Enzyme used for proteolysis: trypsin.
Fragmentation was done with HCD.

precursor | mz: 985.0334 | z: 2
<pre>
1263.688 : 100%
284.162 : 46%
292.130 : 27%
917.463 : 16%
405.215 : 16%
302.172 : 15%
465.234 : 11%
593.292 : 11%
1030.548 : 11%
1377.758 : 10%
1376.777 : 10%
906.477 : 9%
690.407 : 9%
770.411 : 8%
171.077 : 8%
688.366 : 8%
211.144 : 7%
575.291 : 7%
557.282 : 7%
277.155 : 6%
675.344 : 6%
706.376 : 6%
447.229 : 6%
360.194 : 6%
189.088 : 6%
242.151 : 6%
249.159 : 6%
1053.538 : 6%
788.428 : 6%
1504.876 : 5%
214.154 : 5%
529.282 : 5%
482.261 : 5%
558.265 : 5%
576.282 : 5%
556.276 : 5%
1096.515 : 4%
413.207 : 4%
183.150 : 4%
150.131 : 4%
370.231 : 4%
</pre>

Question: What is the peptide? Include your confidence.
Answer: STLYQIPLFSETLELSK
Conf.: 99%

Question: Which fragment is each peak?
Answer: y11+ (1263.688), b3-H2O+ (284.162), int. YQ (292.130), int. LYQ (405.215), b3+ (302.172), b4+ (465.234), b5+ (593.292), y12+ (1376.777), y8+ (906.477), y6+ (690.407), b2-H2O+ (171.077), b6-H2O+ (688.366), int. IP (211.144), b5-H2O+ (575.291), int. LY (277.155), b6+ (706.376), b4-H2O+ (447.229), b2+ (189.088), int. QI (242.151), int. LY-CO (249.159), y9+ (1053.538), int. QI-CO (214.154), int. IP-CO (183.150)

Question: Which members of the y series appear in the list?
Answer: y6, y8, y9, y11 and y12.